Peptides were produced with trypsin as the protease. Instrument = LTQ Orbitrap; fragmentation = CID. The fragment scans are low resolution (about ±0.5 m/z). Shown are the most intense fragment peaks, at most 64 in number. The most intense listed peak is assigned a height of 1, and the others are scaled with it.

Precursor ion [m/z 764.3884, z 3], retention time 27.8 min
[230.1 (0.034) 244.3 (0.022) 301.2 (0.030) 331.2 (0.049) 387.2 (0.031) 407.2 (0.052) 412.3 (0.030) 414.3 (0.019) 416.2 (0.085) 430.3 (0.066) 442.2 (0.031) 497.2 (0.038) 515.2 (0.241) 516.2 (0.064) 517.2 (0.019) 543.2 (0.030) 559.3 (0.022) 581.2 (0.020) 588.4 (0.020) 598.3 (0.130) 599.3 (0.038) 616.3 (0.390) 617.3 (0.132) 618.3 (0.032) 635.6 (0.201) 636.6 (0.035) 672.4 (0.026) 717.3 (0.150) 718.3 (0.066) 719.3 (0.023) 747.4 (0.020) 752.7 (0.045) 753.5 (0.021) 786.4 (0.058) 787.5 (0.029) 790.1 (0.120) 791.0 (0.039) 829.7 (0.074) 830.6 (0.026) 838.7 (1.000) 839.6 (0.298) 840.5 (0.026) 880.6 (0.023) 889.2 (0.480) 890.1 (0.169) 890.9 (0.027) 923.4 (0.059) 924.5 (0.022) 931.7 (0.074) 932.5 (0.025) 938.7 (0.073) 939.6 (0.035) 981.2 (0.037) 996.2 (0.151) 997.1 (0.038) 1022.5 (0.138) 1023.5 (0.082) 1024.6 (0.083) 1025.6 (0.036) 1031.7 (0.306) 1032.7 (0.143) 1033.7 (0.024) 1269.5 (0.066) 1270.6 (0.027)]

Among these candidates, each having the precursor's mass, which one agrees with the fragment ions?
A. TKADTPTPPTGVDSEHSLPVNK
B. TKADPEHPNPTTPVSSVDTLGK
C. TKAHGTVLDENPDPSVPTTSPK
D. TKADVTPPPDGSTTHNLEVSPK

D, TKADVTPPPDGSTTHNLEVSPK. In terms of matched b and y ions, the counts are 10 for A, 10 for B, 10 for C and 25 for D.

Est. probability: 0.99
Explained peaks: y16^2+ = 838.7 | y17^2+ = 889.2 | b6 = 616.3 | y20^2+ = 1031.7 | b5 = 515.2 | y12^2+ = 635.6 | y19^2+ = 996.2 | b10 = 1022.5 | b6 M+1 = 617.3 | y15^2+ = 790.1 | b4 = 416.2 | y9 or b20^2+ = 1024.6 | b10 M+1 = 1023.5 | y18^2+ = 938.7 | y4 = 430.3 | y12 = 1269.5 | b5 M+1 = 516.2 | y8 = 923.4 | y7 = 786.4 | y3 = 331.2 | b5-18 = 497.2 | b19^2+ = 981.2 | b2 = 230.1 | b3 = 301.2 | y4-18 = 412.3 | y7 M+1 = 787.5 | y12 M+1 = 1270.6 | y6 = 672.4 | y8 M+1 = 924.5 | y5 = 559.3